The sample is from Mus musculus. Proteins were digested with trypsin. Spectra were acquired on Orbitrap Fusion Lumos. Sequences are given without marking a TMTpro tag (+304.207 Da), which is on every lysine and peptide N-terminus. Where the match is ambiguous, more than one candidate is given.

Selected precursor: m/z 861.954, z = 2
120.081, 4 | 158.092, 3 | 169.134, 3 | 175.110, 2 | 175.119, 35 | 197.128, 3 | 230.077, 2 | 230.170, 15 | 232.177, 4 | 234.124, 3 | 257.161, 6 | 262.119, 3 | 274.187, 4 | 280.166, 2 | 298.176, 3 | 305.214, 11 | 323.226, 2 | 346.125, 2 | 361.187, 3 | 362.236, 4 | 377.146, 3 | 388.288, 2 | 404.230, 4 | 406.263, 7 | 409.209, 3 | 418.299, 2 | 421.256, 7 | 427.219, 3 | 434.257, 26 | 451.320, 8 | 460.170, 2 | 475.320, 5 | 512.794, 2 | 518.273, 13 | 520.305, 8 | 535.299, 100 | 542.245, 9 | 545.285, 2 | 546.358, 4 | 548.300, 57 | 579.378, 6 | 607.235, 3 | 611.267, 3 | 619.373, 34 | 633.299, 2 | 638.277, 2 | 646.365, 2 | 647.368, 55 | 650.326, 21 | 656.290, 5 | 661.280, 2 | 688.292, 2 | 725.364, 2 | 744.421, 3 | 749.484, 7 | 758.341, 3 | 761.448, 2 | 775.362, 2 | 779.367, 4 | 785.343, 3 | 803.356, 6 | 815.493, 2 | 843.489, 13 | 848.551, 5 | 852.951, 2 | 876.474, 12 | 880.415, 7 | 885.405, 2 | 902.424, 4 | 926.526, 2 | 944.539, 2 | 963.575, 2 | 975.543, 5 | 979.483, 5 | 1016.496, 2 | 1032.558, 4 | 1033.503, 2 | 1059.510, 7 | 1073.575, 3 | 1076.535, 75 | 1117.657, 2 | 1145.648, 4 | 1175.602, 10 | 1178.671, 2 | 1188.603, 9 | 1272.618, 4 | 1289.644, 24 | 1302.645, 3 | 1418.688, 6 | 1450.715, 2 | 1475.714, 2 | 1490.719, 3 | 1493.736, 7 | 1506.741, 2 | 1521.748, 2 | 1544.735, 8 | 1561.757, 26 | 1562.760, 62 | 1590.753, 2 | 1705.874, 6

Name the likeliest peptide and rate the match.
ENVPVTEDNFVR [0.99]

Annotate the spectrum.
120.081 [Imm-F]; 158.092 [y1-NH3]; 169.134 [int VP-CO]; 175.119 [y1]; 197.128 [int VP]; 230.077 [int DN]; 234.124 [int NF-CO]; 257.161 [y2-NH3]; 262.119 [int NF]; 274.187 [y2]; 280.166 [int PVT-H2O]; 298.176 [int PVT]; 305.214 [intact tag]; 346.125 [int TED]; 361.187 [int NFV]; 377.146 [int DNF]; 404.230 [y3-NH3]; 406.263 [a1]; 421.256 [y3]; 427.219 [int PVTE]; 434.257 [b1]; 460.170 [int TEDN]; 518.273 [y4-NH3]; 520.305 [a2]; 535.299 [y4]; 542.245 [int PVTED]; 548.300 [b2]; 619.373 [a3]; 633.299 [y5-NH3]; 647.368 [b3]; 650.326 [y5]; 656.290 [int PVTEDN]; 744.421 [b4]; 779.367 [y6]; 815.493 [a5]; 843.489 [b5]; 852.951 [precursor-H2O^2+]; 880.415 [y7]; 926.526 [b6-H2O]; 944.539 [b6]; 979.483 [y8]; 1059.510 [y9-NH3]; 1073.575 [b7]; 1076.535 [y9]; 1175.602 [y10]; 1188.603 [b8]; 1272.618 [y11-NH3]; 1289.644 [y11]; 1302.645 [b9]

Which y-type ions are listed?
y1, y2, y3, y4, y5, y6, y7, y8, y9, y10 and y11.

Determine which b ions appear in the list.
b1, b2, b3, b4, b5, b6, b7, b8 and b9.

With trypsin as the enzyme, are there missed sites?
None were missed.

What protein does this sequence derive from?
Quinone oxidoreductase-like protein 1 (Cryzl1, Q921W4), residues 23 to 34.